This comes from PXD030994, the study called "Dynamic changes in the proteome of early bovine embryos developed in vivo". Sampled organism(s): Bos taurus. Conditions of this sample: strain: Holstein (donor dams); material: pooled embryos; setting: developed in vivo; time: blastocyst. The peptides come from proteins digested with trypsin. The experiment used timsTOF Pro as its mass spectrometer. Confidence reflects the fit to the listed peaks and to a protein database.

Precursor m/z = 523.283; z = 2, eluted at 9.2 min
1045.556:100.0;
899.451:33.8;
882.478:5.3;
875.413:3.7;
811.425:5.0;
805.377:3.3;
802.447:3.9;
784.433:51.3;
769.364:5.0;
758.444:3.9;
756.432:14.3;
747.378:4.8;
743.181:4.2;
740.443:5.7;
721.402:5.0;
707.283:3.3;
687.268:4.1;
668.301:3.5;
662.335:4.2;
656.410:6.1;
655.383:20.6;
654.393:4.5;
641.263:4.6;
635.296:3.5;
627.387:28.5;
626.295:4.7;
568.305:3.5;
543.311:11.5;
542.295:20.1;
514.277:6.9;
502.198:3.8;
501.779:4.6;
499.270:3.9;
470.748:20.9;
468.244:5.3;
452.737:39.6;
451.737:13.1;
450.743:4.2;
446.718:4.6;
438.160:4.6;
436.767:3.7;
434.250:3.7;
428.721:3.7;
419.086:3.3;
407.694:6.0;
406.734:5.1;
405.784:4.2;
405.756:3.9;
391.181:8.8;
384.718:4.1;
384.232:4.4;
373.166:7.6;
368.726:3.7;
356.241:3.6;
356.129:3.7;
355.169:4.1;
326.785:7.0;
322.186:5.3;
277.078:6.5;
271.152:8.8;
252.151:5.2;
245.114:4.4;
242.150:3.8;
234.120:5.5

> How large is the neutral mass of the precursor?
From (m/z − 1.00728) × 2 we get 1044.551 Da.

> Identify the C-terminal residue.
That is lysine (K).

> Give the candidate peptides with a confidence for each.
GRGITGIEDK
Match confidence: almost certain, 99%

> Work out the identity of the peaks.
precursor 1045.556
b8 784.433
b9 899.451
a7 627.387
b7 655.383
b6 542.295
a8 756.432
b3 271.152
y3 391.181
y3-18 373.166
precursor-18(2+) 514.277
y2-17 245.114
b4 384.232
y6 662.335
a4 356.241

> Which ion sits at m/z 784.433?
The peak at m/z 784.433 is the ion b8, which here means the first 8 residues (GRGITGIE), charge 1+.

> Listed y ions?
y3 and y6.